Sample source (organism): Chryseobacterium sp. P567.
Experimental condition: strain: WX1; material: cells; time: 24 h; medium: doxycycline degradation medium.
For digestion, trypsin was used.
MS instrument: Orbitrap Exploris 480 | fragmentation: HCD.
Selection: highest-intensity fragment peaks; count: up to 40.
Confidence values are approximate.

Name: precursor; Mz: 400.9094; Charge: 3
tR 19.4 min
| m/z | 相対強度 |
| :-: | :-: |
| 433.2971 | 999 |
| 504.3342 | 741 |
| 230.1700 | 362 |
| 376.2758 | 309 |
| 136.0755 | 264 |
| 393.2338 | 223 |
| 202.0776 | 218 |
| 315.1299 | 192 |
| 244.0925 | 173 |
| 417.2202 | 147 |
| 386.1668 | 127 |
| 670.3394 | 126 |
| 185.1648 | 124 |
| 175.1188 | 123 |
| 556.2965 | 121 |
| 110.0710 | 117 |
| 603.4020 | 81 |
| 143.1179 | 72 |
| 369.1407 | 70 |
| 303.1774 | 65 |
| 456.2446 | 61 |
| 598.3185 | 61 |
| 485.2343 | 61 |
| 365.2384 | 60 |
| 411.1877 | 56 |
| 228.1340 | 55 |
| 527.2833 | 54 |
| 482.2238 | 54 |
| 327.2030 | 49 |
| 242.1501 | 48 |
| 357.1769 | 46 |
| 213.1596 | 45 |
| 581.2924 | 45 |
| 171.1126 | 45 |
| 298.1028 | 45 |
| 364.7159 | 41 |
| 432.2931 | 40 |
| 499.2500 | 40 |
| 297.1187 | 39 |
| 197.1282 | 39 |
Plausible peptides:
1. VLNEAAVAGK[TMT6plex] (99%)
PTMs: a TMT 6/10/11-plex tag on K10 | Molecular formula: C50[13C]4H94N13[15N]O16 | Calculated mass: 1199.7077 Da | Precursor mass error: -1.1 ppm | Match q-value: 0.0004 | Observed mass: 1199.706 Da | Stretches of unproven order: V1-L2
Annotation: int AV-CO at 143.12, int AV at 171.11, a2 at 185.16, b2 at 213.16, int LN at 228.13, intact tag at 230.17, int AAV at 242.15, int NE at 244.09, int NEA-H2O at 297.12, int NEA at 315.13, b3 at 327.20, int LNE at 357.18, y1 at 376.28, int NEAA at 386.17, y2 at 433.30, b4 at 456.24, y3 at 504.33, b5 at 527.28, b6-NH3 at 581.29, b6 at 598.32, y4 at 603.40